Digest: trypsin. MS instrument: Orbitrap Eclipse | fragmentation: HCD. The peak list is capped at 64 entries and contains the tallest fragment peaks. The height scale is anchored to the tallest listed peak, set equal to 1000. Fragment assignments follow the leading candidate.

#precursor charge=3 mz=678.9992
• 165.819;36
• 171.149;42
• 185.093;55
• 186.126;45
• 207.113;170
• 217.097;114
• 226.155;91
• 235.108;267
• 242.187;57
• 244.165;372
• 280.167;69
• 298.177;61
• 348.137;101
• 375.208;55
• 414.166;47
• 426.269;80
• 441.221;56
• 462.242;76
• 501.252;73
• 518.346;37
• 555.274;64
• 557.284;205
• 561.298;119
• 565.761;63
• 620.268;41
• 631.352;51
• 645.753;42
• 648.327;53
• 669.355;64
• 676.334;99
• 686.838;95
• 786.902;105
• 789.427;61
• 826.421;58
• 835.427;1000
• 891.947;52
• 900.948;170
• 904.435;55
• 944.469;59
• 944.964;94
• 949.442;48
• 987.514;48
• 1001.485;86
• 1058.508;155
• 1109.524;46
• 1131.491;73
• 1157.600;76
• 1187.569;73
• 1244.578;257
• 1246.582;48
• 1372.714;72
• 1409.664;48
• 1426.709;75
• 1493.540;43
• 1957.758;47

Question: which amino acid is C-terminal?
Lysine (K)

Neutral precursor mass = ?
In daltons, 2033.976, from (m/z − 1.00728) × 3.

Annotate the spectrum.
185.09 -> int. PS, 186.13 -> int. KG, 207.11 -> a2, 217.10 -> b2-H2O, 226.16 -> y2-H2O, 235.11 -> b2, 242.19 -> int. LK, 244.17 -> y2, 280.17 -> int. PSL-H2O, 298.18 -> int. PSL, 348.14 -> b3-H2O, 375.21 -> y3, 426.27 -> int. PSLK, 462.24 -> y4, 501.25 -> y9²⁺, 557.28 -> b11-H2O²⁺, 561.30 -> y5, 676.33 -> y6, 686.84 -> y13²⁺, 786.90 -> y15²⁺, 789.43 -> y7, 826.42 -> y16-H2O²⁺, 835.43 -> y16²⁺, 891.95 -> y17-H2O²⁺, 900.95 -> y17²⁺, 904.44 -> y8, 944.47 -> y18²⁺, 944.96 -> y18²⁺ iso1, 1001.49 -> y9, 1058.51 -> y10, 1187.57 -> y11, 1244.58 -> y12, 1246.58 -> b12

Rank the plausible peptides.
FSMPSLKGEGPDLDVSMPK, very strong